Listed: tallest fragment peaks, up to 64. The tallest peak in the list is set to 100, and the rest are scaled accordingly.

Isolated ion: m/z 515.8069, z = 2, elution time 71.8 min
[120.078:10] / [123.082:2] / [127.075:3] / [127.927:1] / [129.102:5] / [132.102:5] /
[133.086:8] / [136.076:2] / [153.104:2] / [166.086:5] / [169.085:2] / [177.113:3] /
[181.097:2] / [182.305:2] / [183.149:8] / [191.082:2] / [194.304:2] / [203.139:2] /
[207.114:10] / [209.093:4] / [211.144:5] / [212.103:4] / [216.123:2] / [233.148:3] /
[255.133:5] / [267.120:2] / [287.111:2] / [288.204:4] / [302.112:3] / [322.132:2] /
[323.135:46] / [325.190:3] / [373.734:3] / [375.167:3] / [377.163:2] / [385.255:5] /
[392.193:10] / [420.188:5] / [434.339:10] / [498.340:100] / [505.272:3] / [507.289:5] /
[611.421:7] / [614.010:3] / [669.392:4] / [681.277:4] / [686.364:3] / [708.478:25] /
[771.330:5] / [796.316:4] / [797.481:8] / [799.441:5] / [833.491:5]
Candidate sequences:
1. [-17.0265]-QPNPLPLRL (0.99)
Modifications: cyclisation to pyroglutamate on the N-terminus; Elemental formula: C48H79N13O12; Theoretical neutral mass: 1029.5971 Da; Intensity explained: 62%; Backbone bonds with an ion: 6 of 8; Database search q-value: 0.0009; Source protein: Pericentriolar material 1 protein (PCM1, Q15154); Residues: 1900-1908; Species: Homo sapiens; Order not fixed by the main ion series: Q1-P2, P6-L7
Annotated peaks: 132.102 y(1)+ | 181.097 a(2)+ | 183.149 int PL-CO | 191.082 b(2)-H2O+ | 209.093 b(2)+ | 211.144 int PL | 212.103 int PN | 288.204 y(2)+ | 323.135 b(3)+ | 325.190 int NPL | 392.193 a(4)+ | 420.188 b(4)+ | 498.340 y(4)+ | 507.289 precursor-NH3++ | 611.421 y(5)+ | 708.478 y(6)+

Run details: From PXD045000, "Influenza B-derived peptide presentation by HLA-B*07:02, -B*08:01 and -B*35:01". Biological source: Homo sapiens. Recorded for this sample: strain: C1R.B*07:02; material: B-lymphoblastoid cells; genotype: transfected with HLA-B*07:02; treatment: uninfected; extract: HLA class I peptides immunopurified with W6/32 antibody; fraction: pool 4. A protease was not used on the sample before the peptides were measured. MS instrument: Q Exactive.